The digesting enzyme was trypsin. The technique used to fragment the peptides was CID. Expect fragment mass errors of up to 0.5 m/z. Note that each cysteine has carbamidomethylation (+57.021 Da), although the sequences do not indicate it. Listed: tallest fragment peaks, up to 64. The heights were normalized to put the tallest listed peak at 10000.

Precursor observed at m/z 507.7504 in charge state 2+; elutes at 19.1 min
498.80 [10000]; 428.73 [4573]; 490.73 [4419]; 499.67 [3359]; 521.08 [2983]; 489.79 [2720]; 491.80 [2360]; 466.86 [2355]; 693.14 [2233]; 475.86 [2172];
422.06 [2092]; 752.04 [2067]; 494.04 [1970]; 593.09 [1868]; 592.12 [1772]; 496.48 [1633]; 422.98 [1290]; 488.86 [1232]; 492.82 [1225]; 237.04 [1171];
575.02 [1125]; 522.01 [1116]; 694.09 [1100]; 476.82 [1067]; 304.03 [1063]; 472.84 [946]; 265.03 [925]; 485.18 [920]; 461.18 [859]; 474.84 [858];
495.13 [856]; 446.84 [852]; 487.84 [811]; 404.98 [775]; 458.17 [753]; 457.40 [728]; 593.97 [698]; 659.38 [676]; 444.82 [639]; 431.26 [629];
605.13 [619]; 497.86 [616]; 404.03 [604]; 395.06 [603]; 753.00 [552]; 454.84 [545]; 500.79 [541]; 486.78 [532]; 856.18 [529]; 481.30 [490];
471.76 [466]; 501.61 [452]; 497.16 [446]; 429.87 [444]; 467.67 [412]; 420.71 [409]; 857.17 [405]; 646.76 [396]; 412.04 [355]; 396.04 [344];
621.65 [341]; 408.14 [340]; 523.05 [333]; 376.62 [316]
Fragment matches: {"y(3)+": 422.06, "y(4)+": 521.08, "y(5)+": 592.12, "y(6)+": 693.14, "y(7)+": 856.18, "y(7)++": 428.73, "b(5)+": 494.04, "b(6)+": 593.09, "y(3)-H2O+": 404.03, "b(3)-H2O+": 304.03, "a(4)+": 395.06, "b(6)-H2O+ or y(5)-NH3+": 575.02, "p-H2O++": 498.80, "b(5)+ isotope": 495.13, "y(4)+ isotope": 522.01, "b(6)+ isotope": 593.97, "y(6)+ isotope": 694.09}
Putative peptide: ASYTAVM[Oxidation]QK
Confidence: 99%
Modifications: oxidation on M7
Molecular formula: C43H71N11O15S
Mass error: +1.0 ppm
Explained intensity: 43%
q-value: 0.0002
Observed mass: 1013.486 Da